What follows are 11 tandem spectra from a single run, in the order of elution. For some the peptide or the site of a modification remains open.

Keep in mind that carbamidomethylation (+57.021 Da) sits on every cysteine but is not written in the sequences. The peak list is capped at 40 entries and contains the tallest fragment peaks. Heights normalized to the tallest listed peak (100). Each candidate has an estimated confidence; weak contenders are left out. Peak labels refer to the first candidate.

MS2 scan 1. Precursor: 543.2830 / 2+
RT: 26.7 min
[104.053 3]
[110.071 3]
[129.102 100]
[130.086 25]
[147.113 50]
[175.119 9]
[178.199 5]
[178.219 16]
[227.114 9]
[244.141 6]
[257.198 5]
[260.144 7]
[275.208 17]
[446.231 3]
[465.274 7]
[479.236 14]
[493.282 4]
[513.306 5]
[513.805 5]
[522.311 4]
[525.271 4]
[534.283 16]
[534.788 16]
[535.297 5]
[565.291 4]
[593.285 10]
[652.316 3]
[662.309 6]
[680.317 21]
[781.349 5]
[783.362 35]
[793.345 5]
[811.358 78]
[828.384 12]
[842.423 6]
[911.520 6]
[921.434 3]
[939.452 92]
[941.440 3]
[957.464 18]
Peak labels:
  104.053 immonium M
  129.102 y1-H2O+
  130.086 y1-NH3+
  147.113 y1+
  227.114 b2-NH3+
  244.141 b2+
  257.198 y2-H2O+
  260.144 MK internal
  275.208 y2+
  493.282 y4+
  534.283 p-H2O++
  534.788 p-H2O++ isotope
  565.291 a4+
  593.285 b4+
  662.309 b5-H2O+
  680.317 b5+
  783.362 a6+
  793.345 b6-H2O+
  811.358 b6+
  842.423 y6+
  921.434 b7-H2O+
  939.452 b7+
Top hit: SRWYSMKK
Confidence in the match: 0.99
Mass error: +2.5 ppm; Order not fixed by the main ion series: S1-R2, W3-Y4

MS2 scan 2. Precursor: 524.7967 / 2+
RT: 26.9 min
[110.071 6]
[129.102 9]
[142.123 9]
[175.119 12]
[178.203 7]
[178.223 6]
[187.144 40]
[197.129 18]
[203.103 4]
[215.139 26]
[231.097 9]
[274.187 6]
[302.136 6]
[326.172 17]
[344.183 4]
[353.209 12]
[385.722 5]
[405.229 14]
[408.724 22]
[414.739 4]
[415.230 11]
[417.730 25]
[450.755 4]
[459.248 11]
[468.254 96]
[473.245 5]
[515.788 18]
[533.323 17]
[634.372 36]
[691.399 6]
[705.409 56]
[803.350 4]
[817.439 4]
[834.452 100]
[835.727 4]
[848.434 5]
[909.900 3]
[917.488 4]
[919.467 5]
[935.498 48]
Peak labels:
  175.119 y1+
  187.144 a2+
  197.129 b2-H2O+
  203.103 TE-CO internal
  215.139 b2+
  231.097 TE internal
  274.187 y2+
  302.136 TEA internal
  326.172 b3-H2O+
  344.183 b3+
  353.209 y6++
  405.229 y3+
  408.724 y7-H2O++
  417.730 y7++
  459.248 y8-H2O++
  468.254 y8++
  515.788 p-H2O++
  533.323 y4+
  634.372 y5+
  705.409 y6+
  834.452 y7+
  917.488 y8-H2O+
  935.498 y8+
Top hit: ITEATKMVR
Confidence in the match: 0.99
Mass error: +4.0 ppm; Organism: Macaca mulatta; Order not fixed by the main ion series: none

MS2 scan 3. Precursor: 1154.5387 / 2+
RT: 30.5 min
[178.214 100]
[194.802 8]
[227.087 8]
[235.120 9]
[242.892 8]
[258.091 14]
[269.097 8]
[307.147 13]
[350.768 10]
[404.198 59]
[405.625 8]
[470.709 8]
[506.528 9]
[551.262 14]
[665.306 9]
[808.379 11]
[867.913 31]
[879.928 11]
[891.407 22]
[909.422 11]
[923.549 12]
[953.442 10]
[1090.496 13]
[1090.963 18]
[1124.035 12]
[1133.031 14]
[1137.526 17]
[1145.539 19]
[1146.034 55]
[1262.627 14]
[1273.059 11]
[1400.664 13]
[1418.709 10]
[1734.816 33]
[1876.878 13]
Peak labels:
  235.120 PH internal
  258.091 PC internal
  307.147 y2+
  404.198 y3+
  551.262 y4+
  665.306 y5+
  808.379 b7+
  867.913 y14++
  891.407 y7+
  909.422 b8+
  1145.539 p-H2O++
  1146.034 p-NH3++
  1400.664 b12-NH3+
  1734.816 y14+
Top hit: WSAQTPHTHNRTPENFPCK
Confidence in the match: 0.90
Mass error: +1.1 ppm; Organism: Macaca mulatta; Order not fixed by the main ion series: W1-T5, P6-H7, H9-T12, P13-E14, C18-K19

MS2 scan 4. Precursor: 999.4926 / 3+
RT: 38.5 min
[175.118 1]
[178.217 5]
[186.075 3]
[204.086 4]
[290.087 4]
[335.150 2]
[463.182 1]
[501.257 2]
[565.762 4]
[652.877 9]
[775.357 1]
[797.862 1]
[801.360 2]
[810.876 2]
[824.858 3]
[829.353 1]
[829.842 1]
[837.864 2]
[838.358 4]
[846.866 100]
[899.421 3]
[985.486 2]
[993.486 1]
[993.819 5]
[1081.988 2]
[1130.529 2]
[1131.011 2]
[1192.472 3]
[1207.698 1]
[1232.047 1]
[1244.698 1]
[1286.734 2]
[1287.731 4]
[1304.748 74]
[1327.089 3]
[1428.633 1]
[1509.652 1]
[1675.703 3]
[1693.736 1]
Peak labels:
  175.118 y1+
  501.257 b4+
  565.762 b9++
  652.877 y12++
  837.864 b14-H2O++
  838.358 b14-NH3++
  846.866 b14++
  993.486 p-H2O+++
  993.819 p-NH3+++
  1130.529 b9+
  1207.698 y11+
  1286.734 y12-H2O+
  1287.731 y12-NH3+
  1304.748 y12+
  1675.703 b14-NH3+
Top hit: WTGRPTCRDTSCVDPPSVKNAHIVSR
Confidence in the match: 0.60
Other possibilities: another sequence or form, probability 0.40

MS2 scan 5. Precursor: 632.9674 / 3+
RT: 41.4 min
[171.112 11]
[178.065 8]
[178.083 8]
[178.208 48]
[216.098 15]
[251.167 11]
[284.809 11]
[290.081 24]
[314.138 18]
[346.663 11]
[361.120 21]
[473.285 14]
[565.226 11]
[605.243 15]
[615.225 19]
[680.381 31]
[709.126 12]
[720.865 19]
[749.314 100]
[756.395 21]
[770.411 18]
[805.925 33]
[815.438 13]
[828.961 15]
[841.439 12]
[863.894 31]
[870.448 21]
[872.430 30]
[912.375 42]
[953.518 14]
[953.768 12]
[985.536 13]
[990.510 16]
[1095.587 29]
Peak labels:
  171.112 b2+
  565.226 y4+
  749.314 y6+
  863.894 y14++
  872.430 b8+
  912.375 y7+
Top hit: AVCQDGKLIYPSCEEK
Confidence in the match: 0.90
Mass error: +2.4 ppm; Order not fixed by the main ion series: A1-V2, C3-L8, P11-S12, C13-K16

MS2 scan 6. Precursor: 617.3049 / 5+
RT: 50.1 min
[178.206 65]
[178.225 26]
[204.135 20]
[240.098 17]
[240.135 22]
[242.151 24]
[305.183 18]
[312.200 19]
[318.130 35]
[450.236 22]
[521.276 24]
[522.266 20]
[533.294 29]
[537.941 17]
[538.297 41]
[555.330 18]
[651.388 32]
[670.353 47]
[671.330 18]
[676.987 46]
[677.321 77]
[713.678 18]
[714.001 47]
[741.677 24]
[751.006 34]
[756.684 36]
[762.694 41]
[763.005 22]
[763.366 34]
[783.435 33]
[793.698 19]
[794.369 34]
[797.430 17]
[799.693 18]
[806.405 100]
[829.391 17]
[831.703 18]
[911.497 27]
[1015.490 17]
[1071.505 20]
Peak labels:
  204.135 y2+
  240.135 b2-NH3+
  242.151 QL internal
  305.183 y3+
  533.294 y5+
  537.941 y14+++
  538.297 b5-NH3+
  555.330 b5+
  651.388 b6-NH3+
  670.353 y6+
  676.987 y17+++
  677.321 y17+++ isotope
  762.694 y19+++
  783.435 y7+
  806.405 y14++
  911.497 y8+
Top hit: QKVAQLEEQCQEPCKDTVQIHDITGK
Confidence in the match: 0.90
Mass error: +0.7 ppm; Order not fixed by the main ion series: Q1-Q5, L6-E7, E8-Q9, C10-E12, P13-V18, D22-I23, G25-K26

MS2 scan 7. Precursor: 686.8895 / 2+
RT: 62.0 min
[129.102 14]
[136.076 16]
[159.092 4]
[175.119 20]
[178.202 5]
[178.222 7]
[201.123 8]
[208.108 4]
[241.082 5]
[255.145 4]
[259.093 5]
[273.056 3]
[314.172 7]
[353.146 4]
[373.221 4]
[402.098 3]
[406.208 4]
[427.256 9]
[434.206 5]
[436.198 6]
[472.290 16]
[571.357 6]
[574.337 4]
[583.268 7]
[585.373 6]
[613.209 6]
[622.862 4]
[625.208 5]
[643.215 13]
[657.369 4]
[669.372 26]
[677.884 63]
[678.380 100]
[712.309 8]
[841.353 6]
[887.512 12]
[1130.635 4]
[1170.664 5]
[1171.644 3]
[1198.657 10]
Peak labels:
  136.076 immonium Y
  175.119 y1+
  201.123 SL internal
  208.108 b2-H2O+
  255.145 a3+
  353.146 b4-NH3+
  472.290 y4+
  574.337 y10++
  585.373 y5+
  622.862 y11++
  677.884 p-H2O++
  678.380 p-NH3++
  887.512 y7-NH3+
  1130.635 y10-NH3+
  1170.664 a11+
  1198.657 b11+
Top hit: QPGSVYRLPSLR
Confidence in the match: 0.90
Mass error: +1.6 ppm; Order not fixed by the main ion series: G3-R7, P9-L11

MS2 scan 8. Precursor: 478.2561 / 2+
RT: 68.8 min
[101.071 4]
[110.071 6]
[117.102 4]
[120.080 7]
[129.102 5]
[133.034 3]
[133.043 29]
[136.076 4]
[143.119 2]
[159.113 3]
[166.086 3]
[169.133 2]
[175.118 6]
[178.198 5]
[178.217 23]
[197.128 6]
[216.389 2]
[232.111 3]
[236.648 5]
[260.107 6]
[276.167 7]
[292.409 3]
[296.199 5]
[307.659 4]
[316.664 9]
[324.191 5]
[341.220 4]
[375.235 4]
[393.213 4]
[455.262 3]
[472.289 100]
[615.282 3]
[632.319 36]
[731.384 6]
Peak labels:
  101.071 immonium Q
  133.043 immonium C(cam)
  175.118 y1+
  197.128 a2+
  232.111 VC-CO internal
  236.648 y4++
  260.107 VC internal
  276.167 y2+
  296.199 a3+
  307.659 y5-H2O++
  316.664 y5++
  324.191 b3+
  375.235 y3+
  455.262 y4-NH3+
  472.289 y4+
  632.319 y5+
  731.384 y6+
Top hit: (pyro)-QLVCPVTR
Confidence in the match: 0.99
Mass error: +2.0 ppm; Order not fixed by the main ion series: Q1-L2

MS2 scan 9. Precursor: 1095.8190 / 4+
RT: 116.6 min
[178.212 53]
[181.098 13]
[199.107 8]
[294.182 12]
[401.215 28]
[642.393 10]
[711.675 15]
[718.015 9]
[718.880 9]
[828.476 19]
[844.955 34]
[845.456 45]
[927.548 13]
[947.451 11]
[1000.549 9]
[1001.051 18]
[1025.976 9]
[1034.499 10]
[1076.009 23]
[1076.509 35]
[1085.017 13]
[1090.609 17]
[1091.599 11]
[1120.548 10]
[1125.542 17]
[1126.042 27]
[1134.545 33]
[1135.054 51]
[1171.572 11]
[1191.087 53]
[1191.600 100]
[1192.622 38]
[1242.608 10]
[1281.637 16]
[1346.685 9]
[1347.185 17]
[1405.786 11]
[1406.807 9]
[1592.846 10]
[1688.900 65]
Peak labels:
  181.098 PT-H2O internal
  199.107 PT internal
  401.215 y3+
  642.393 y5+
  828.476 y6+
  844.955 y14++
  845.456 y14++ isotope
  927.548 y7+
  947.451 b17++
  1000.549 y17++
  1001.051 y17++ isotope
  1025.976 b19-NH3++
  1076.009 b20-H2O++
  1076.509 b20-NH3++
  1085.017 b20++
  1090.609 y8+
  1125.542 b21-H2O++
  1126.042 b21-NH3++
  1134.545 b21++
  1135.054 b21++ isotope
  1171.572 b10+
  1191.087 b22++
  1242.608 b11+
  1281.637 b24-NH3++
  1346.685 b25++
  1347.185 b25++ isotope
  1405.786 y11+
  1688.900 y14+
Top hit: NMATRPYSIHAHGVQTESSTVIPTLPGETLTYVWKIPER
Confidence in the match: 0.90
Mass error: +2.2 ppm; Order not fixed by the main ion series: N1-H10, H12-E17, S18-T20, P23-L25, P26-E28, T29-T31, K35-I36, P37-R39

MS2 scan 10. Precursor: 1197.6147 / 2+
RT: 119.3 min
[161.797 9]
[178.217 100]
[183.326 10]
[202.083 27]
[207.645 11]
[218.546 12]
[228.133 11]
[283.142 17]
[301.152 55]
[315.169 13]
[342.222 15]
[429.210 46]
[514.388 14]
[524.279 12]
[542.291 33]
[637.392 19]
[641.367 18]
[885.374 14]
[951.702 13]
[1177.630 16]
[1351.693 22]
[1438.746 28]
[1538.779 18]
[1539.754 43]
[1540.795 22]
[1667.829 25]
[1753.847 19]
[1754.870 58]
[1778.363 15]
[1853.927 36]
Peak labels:
  202.083 b2+
  283.142 b3-H2O+
  301.152 b3+
  315.169 SVQ internal
  429.210 b4+
  524.279 b5-H2O+
  542.291 b5+
  637.392 y5+
  641.367 b6+
  1538.779 y13+
  1753.847 y15+
Top hit: NSVQIVSQTSSSTFQYTYLLK
Confidence in the match: 0.90
Mass error: +1.4 ppm; Order not fixed by the main ion series: N1-S2, S7-Q8, T9-Y16, T17-K21

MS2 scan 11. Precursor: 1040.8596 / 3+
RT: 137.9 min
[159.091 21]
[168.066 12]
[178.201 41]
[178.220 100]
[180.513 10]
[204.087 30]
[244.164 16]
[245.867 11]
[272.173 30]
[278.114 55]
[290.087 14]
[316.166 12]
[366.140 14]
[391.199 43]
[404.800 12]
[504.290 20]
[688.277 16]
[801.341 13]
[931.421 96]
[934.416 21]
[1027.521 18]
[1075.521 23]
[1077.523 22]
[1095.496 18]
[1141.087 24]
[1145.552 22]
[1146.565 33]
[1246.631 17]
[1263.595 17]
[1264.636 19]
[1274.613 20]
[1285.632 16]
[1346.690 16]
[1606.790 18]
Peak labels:
  244.164 y2+
  278.114 b2+
  316.166 PFA internal
  391.199 b3+
  504.290 b4+
  931.421 y8+
  1145.552 y10+
Top hit: YNILPEKEEFPFALGVQTLPATCEEPK
Confidence in the match: 0.60
Other possibilities: another sequence or form, probability 0.40

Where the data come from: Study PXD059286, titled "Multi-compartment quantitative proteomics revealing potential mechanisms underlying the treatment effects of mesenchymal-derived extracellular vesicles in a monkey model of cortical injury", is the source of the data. Origin (species): Macaca mulatta. Aged female rhesus monkeys received a cortical injury to the hand area of primary motor cortex and were given intravenous vehicle (PBS) or mesenchymal stromal cell-derived extracellular vesicles; brain tissue, CSF and plasma proteomes were profiled over time. These runs are depleted plasma collected 14 days after injury, before the second infusion, from six monkeys. High Select depletion of abundant plasma proteins, detergent-cocktail extraction, precipitation and on-pellet trypsin digestion (SEPOD); nano-LC on 65 cm CSH C18 column, 180 min gradient, Orbitrap Fusion Lumos DDA, 240k MS1, HCD MS2 in Orbitrap. Conditions of this sample: material: depleted plasma; health: cortical injury of primary motor cortex; time: 14 days after injury (before second infusion). The proteins were cleaved with trypsin. Fragmentation by HCD; spectra measured on Orbitrap Fusion Lumos.